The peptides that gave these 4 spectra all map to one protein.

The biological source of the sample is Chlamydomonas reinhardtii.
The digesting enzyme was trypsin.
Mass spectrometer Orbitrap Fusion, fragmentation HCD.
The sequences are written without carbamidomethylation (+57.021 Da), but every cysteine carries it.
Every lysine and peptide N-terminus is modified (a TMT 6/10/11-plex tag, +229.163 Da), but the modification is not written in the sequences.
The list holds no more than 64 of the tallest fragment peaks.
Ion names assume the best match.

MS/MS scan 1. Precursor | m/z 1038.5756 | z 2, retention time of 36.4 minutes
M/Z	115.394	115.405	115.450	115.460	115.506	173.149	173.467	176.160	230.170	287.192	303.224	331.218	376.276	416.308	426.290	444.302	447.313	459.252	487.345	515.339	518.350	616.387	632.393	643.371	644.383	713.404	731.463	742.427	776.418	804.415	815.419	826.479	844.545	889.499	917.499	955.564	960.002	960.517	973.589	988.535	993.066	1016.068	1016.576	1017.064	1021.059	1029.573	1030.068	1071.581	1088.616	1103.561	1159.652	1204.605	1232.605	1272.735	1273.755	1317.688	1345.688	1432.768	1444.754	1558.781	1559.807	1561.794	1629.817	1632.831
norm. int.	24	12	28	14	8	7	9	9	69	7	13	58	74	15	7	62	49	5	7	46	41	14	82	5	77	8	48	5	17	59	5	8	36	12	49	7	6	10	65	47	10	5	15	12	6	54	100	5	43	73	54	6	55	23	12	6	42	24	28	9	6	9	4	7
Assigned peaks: 376.276 [y1 +K], 447.313 [y2 +A], 518.350 [y3 +A], 632.393 [y4 +N], 731.463 [y5 +V], 844.545 [y6 +L], 973.589 [y7 +E], 1088.616 [y8 +D], 1159.652 [y9 +A], 1272.735 [y10 +L], 1432.768 [y11 +C], 331.218 [b1 +T], 444.302 [b2 +I], 515.339 [b3 +A], 644.383 [b4 +E], 804.415 [b5 +C], 917.499 [b6 +L], 988.535 [b7 +A], 1103.561 [b8 +D], 1232.605 [b9 +E], 1345.688 [b10 +L], 1444.754 [b11 +V], 1071.581 [y8-NH3], 426.290 [b2-H2O], 303.224 [a1], 416.308 [a2], 487.345 [a3], 616.387 [a4], 776.418 [a5], 889.499 [a6], 1204.605 [a9], 1317.688 [a10], 1029.573 [precursor-H2O^2], 1030.068 [precursor-NH3^2], 230.170 [tag ion]
Peptide candidates:
1. TIAECLADELVNAAK [confident, 99%]

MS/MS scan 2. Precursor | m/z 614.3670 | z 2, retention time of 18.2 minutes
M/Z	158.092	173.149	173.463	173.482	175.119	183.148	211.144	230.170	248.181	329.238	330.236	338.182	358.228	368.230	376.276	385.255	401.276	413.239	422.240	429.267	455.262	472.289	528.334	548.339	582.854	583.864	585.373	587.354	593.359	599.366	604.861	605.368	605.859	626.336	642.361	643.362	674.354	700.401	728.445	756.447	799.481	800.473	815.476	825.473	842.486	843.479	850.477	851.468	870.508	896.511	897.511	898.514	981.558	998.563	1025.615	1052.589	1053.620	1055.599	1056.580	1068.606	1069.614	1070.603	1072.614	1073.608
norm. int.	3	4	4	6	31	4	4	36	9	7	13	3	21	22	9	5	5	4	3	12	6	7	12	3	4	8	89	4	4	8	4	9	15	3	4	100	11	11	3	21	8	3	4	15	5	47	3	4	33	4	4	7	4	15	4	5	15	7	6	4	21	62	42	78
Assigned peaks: 175.119 [y1 +R], 385.255 [y3 +PL], 472.289 [y4 +S], 585.373 [y5 +I], 700.401 [y6 +D], 870.508 [y8 +AV], 358.228 [b1 +Q], 429.267 [b2 +A], 528.334 [b3 +V], 643.362 [b4 +D], 756.447 [b5 +I], 843.479 [b6 +S], 1053.620 [b8 +PL], 158.092 [y1-NH3], 368.230 [y3-NH3], 455.262 [y4-NH3], 626.336 [b4-NH3], 825.473 [b6-H2O], 330.236 [a1], 401.276 [a2], 1025.615 [a8], 605.368 [precursor-H2O^2], 605.859 [precursor-NH3^2], 183.148 [internal PL-CO], 211.144 [internal PL], 230.170 [tag ion]
Peptide candidates:
1. QAVDISPLR [confident, 99%]

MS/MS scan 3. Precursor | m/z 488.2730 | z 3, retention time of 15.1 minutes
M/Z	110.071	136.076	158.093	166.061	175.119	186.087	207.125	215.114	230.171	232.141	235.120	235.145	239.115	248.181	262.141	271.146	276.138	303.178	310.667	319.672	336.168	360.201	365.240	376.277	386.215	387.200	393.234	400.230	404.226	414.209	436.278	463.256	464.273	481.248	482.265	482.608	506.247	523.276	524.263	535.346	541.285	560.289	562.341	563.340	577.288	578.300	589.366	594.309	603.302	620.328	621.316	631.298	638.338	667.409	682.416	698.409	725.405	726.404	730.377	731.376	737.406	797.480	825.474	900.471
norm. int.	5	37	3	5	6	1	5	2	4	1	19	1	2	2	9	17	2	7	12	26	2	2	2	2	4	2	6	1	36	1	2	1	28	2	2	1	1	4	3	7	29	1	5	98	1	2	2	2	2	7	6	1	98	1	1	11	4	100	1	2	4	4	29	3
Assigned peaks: 175.119 [y1 +R], 232.141 [y2 +G], 303.178 [y3 +A], 404.226 [y4 +T], 541.285 [y5 +H], 271.146 [y5^2], 638.338 [y6 +P], 319.672 [y6^2], 737.406 [y7 +V], 900.471 [y8 +Y], 393.234 [b1 +Y], 464.273 [b2 +A], 563.340 [b3 +V], 726.404 [b4 +Y], 825.474 [b5 +V], 158.093 [y1-NH3], 215.114 [y2-NH3], 386.215 [y4-H2O], 387.200 [y4-NH3], 523.276 [y5-H2O], 524.263 [y5-NH3], 262.141 [y5-H2O^2], 620.328 [y6-H2O], 621.316 [y6-NH3], 310.667 [y6-H2O^2], 360.201 [y7-H2O^2], 365.240 [a1], 436.278 [a2], 535.346 [a3], 698.409 [a4], 797.480 [a5], 482.265 [precursor-H2O^3], 207.125 [internal PH-CO], 235.120 [internal PH], 239.115 [internal HT], 336.168 [internal PHT], 110.071 [imm(H)], 136.076 [imm(Y)], 230.171 [tag ion]
Peptide candidates:
1. YAVYVPHTAGR [confident, 99%]

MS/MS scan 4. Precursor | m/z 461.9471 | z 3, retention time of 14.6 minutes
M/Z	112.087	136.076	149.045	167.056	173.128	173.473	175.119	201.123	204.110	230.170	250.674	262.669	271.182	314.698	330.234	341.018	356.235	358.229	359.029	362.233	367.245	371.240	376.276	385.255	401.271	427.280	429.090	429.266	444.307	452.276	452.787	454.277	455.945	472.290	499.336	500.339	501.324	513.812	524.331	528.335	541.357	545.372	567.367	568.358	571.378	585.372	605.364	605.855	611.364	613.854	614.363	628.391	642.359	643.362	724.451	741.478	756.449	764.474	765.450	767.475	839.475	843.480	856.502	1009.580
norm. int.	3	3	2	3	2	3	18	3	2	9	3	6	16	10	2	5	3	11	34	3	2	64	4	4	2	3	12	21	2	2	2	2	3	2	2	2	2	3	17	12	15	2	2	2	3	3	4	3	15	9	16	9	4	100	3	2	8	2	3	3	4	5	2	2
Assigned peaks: 175.119 [y1 +R], 444.307 [y3 +LR], 541.357 [y4 +P], 271.182 [y4^2], 628.391 [y5 +S], 314.698 [y5^2], 741.478 [y6 +I], 371.240 [y6^2], 856.502 [y7 +D], 513.812 [y9^2 +AV], 358.229 [b1 +Q], 429.266 [b2 +A], 528.335 [b3 +V], 643.362 [b4 +D], 756.449 [b5 +I], 843.480 [b6 +S], 605.364 [b9^2 +PLR], 427.280 [y3-NH3], 524.331 [y4-NH3], 262.669 [y4-NH3^2], 611.364 [y5-NH3], 724.451 [y6-NH3], 362.233 [y6-H2O^2], 839.475 [y7-NH3], 1009.580 [y9-NH3], 330.234 [a1], 401.271 [a2], 500.339 [a3], 455.945 [precursor-H2O^3], 173.128 [internal IS-CO], 201.123 [internal IS], 367.245 [internal PLR], 454.277 [internal SPLR], 112.087 [imm(R-NH3)], 230.170 [tag ion]
Peptide candidates:
1. QAVDISPLRR [confident, 99%]

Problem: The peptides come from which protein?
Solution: Small ribosomal subunit protein uS7 domain-containing protein (CHLRE_06g290950v5, A0A2K3DQA6).

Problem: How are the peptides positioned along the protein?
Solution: YAVYVPHTAGR (34-44), QAVDISPLR (126-134), QAVDISPLRR (126-135), TIAECLADELVNAAK (157-171).

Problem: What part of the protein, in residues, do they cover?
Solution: 36 of 193 residues, which is 19%.